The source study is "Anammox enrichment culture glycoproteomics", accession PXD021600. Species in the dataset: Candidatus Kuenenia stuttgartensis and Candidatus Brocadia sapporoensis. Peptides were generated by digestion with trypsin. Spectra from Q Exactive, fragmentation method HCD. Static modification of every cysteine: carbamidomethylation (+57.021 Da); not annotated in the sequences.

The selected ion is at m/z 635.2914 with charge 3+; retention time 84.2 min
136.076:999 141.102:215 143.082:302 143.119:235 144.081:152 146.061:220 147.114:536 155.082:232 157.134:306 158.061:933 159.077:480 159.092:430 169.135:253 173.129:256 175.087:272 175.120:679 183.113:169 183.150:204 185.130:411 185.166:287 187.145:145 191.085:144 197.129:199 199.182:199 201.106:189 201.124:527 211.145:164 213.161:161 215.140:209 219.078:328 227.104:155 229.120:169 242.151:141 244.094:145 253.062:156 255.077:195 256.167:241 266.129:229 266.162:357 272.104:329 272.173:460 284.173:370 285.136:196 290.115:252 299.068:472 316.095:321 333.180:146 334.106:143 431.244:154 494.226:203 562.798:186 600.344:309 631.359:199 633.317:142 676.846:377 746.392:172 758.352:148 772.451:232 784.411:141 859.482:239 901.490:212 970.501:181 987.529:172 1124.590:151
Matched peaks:
y1 +K 147.114
y2 +H 284.173
y3 +F 431.244
y5 +SL 631.359
y6 +D 746.392
y8 +QL 987.529
y9 +H 1124.590
y9++ 562.798
y2-H2O 266.162
y8-NH3 970.501
imm W 159.092
Proposed sequence: DWSM[+15.9949]PM[+15.9949]HQLDSLFHK
ID confidence: likely, 75%
Competing matches: DW[+15.9949]SM[+15.9949]PMHQLDSLFHK [unlikely, 25%]
The site of the modification is ambiguous.
Neutral mass: 1902.852 Da